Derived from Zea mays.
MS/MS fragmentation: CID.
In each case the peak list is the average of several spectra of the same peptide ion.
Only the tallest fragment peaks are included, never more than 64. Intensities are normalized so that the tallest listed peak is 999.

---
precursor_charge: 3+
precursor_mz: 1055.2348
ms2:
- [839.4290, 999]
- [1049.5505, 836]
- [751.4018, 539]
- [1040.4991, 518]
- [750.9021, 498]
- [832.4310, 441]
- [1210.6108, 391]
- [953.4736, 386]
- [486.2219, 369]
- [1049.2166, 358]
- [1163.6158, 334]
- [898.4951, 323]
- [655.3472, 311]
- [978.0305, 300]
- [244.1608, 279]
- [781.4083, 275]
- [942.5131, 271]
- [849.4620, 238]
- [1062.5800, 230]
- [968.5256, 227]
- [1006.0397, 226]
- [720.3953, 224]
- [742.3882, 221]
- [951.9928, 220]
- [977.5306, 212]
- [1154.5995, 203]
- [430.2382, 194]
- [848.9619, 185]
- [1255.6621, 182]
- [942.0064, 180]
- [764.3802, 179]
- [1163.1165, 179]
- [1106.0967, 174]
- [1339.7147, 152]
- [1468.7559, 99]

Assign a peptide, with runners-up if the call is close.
{"QQTQPVVKPSPAPAAPVVSAGISNPSPQWPK": "confident, 99%"}

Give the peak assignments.
244.1608 -> y2; 430.2382 -> y3; 655.3472 -> y5; 839.4290 -> y7; 953.4736 -> y8; 1040.4991 -> y9; 1210.6108 -> y11; 832.4310 -> y16++; 951.9928 -> y19++; 1339.7147 -> y27++; 486.2219 -> b4; 781.4083 -> b7; 750.9021 -> b15++; 848.9619 -> b17++; 898.4951 -> b18++; 942.0064 -> b19++; 977.5306 -> b20++; 1006.0397 -> b21++; 1062.5800 -> b22++; 1106.0967 -> b23++; 1163.1165 -> b24++; 764.3802 -> b7-NH3; 968.5256 -> b20-H2O++; 1154.5995 -> b24-NH3++; 1049.2166 -> precursor-H2O+++; 1049.5505 -> precursor-NH3+++; 751.4018 -> b15++ isotope; 849.4620 -> b17++ isotope; 942.5131 -> b19++ isotope; 978.0305 -> b20++ isotope; 1163.6158 -> b24++ isotope

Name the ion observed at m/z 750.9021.
The annotation at m/z 750.9021 is b15++, which stands for the first 15 residues (QQTQPVVKPSPAPAA), charge 2+.

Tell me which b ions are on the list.
b4, b7, b15, b17, b18, b19, b20, b21, b22, b23 and b24.

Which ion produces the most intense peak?
The peak at m/z 839.4290 is assigned to y7, which represents the last 7 residues (PSPQWPK), charge 1+.

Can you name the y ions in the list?
y2, y3, y5, y7, y8, y9, y11, y16, y19 and y27.